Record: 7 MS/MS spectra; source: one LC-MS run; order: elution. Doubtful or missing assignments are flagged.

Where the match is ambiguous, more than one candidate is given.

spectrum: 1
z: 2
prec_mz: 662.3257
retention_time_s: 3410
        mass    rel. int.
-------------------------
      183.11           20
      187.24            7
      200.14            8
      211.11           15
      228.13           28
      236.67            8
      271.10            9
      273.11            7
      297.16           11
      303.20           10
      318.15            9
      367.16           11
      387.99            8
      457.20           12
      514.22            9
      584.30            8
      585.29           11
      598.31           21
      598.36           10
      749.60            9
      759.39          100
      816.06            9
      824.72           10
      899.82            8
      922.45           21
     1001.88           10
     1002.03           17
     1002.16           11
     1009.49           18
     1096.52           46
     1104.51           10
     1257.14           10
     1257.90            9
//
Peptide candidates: {"LNSSYPTEEGVK": "90%"}
Calculated mass: 1322.6354 Da
Protein match: Probable membrane transporter protein (CT0742, Q8KEE7)
Location: 140-151
Measured neutral mass: 1322.637 Da
Interpreted peaks:
- 200.14: a2
- 211.11: b2-17
- 228.13: b2
- 297.16: b3-18
- 303.20: y3
- 457.20: internal PTEE
- 514.22: internal PTEEG
- 759.39: y7
- 922.45: y8
- 1009.49: y9
- 1096.52: y10

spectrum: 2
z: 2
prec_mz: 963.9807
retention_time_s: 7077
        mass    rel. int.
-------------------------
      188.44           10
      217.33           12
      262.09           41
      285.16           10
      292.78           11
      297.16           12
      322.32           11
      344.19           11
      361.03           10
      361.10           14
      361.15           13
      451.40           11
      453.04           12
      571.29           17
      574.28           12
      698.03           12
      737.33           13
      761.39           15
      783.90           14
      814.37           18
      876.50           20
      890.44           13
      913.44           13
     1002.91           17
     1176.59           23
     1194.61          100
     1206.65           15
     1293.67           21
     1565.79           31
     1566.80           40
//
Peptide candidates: {"FDSNGLVPAIVQDHETGK": "90%"}
Calculated mass: 1925.9483 Da
Protein match: Phosphoribosyl-AMP cyclohydrolase (hisI, Q8KF68)
Location: 17-34
Measured neutral mass: 1925.947 Da
Interpreted peaks:
- 285.16: internal NGL
- 571.29: y5
- 814.37: y7
- 890.44: y17(2+)
- 913.44: y8
- 1176.59: y11-18
- 1194.61: y11
- 1293.67: y12

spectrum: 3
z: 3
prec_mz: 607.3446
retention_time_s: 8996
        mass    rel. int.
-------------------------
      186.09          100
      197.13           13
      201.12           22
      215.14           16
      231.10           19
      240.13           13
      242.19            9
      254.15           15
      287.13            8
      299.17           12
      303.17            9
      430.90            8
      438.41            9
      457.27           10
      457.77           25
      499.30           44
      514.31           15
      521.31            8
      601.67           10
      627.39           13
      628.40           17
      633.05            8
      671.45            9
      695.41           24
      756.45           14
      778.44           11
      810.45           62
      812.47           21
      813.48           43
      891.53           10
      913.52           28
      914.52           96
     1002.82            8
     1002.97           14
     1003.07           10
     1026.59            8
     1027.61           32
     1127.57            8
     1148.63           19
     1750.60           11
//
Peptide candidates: {"SLTELKEQLEKFNLK": "90%"}
Calculated mass: 1819.0091 Da
Protein match: DNA-directed RNA polymerase subunit alpha (rpoA, Q8KAJ8)
Location: 302-316
Measured neutral mass: 1819.012 Da
Interpreted peaks:
- 201.12: b2
- 242.19: y2-18
- 521.31: y4
- 601.67: precursor-17(3+)
- 695.41: y11(2+)
- 778.44: y6
- 810.45: y13(2+)
- 891.53: y7
- 1148.63: y9

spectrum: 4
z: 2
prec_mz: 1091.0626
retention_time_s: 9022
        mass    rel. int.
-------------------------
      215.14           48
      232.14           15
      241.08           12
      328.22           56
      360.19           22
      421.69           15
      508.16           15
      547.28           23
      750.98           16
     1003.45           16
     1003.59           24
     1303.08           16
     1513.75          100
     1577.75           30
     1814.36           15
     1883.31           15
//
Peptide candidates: {"TLLLYPATVM(ox)LEGTDVSEGR": "90%"}
Calculated mass: 2180.1035 Da
Protein match: DUF1343 domain-containing protein (CT0970, Q8KDS5)
Location: 261-280
Measured neutral mass: 2180.111 Da
Interpreted peaks:
- 215.14: b2
- 232.14: y2
- 328.22: b3
- 547.28: y5
- 1513.75: y15-64
- 1577.75: y15

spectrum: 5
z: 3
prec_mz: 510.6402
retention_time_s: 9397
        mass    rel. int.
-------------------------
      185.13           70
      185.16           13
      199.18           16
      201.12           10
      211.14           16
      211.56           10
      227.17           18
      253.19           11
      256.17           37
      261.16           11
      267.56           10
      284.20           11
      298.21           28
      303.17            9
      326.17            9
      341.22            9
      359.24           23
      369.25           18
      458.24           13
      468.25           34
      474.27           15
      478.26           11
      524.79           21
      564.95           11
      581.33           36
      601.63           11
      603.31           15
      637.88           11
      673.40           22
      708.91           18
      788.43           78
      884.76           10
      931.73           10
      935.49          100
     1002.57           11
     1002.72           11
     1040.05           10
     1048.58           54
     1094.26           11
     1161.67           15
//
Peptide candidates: {"LAALLLFGKEDALR": "99%"}
Calculated mass: 1528.8977 Da
Protein match: Schlafen AlbA-2 domain-containing protein (CT0676, Q8KEL2)
Location: 217-230
Measured neutral mass: 1528.899 Da
Interpreted peaks:
- 185.13: b2
- 199.18: internal LL-28
- 227.17: internal LL
- 256.17: b3
- 261.16: internal LF
- 298.21: internal ALL
- 359.24: y3
- 369.25: b4
- 468.25: y8(2+)
- 474.27: y4
- 524.79: y9(2+)
- 581.33: y10(2+)
- 603.31: y5
- 637.88: y11(2+)
- 673.40: y12(2+)
- 708.91: y13(2+)
- 788.43: y7
- 935.49: y8
- 1048.58: y9
- 1161.67: y10

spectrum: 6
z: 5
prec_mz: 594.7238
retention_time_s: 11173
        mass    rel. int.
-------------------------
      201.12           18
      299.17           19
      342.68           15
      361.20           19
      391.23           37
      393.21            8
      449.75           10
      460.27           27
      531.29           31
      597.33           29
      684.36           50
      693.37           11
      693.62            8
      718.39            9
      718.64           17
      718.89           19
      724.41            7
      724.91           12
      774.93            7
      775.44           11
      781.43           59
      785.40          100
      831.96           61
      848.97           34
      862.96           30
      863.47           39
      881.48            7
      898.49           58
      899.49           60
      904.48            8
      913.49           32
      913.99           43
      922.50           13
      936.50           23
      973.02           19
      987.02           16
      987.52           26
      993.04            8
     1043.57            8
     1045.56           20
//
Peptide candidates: {"VTGAEIPWRRPIASLNYFLTSHVWR": "90%"}
Calculated mass: 2968.5824 Da
Protein match: Probable phosphoketolase (CT1524, Q8KCA0)
Location: 506-530
Measured neutral mass: 2968.583 Da
Interpreted peaks:
- 201.12: b2
- 299.17: y4(2+)
- 342.68: y5(2+)
- 361.20: y2
- 393.21: y6(2+)
- 449.75: y7(2+)
- 460.27: y3
- 597.33: y4
- 684.36: y5
- 724.41: b13(2+)
- 724.91: b13(2+) iso1
- 785.40: y6
- 881.48: b16(2+)
- 898.49: y7
- 899.49: y7 iso1
- 1045.56: y8

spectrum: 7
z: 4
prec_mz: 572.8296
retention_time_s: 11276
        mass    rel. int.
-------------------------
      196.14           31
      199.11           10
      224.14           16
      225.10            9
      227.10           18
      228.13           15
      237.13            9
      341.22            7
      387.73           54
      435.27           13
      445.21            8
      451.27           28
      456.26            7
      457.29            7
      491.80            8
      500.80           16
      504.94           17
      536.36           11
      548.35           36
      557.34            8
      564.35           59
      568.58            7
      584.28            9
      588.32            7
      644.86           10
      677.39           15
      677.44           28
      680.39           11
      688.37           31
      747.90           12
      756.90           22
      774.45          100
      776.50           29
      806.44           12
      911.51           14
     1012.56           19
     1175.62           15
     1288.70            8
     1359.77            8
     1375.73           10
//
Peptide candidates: {"TWIAFGVVGLMLAGAIAM(ox)IPLK": "60%"}
Measured neutral mass: 2287.289 Da
Interpreted peaks:
- 500.80: y10(2+)
- 557.34: y11(2+)
- 568.58: precursor-17(4+)
- 1175.62: b11
- 1288.70: b12
- 1359.77: b13

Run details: The sample under study is from Chlorobaculum tepidum TLS. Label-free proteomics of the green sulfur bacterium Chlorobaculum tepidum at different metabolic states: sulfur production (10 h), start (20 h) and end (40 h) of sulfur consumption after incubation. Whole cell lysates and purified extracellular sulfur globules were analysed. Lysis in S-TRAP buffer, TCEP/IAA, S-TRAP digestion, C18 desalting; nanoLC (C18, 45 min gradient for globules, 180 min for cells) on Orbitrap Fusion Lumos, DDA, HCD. Recorded for this sample: material: whole cell lysate; time: 40 hours post incubation. Proteins were subjected to digestion with trypsin. Frag. method: HCD.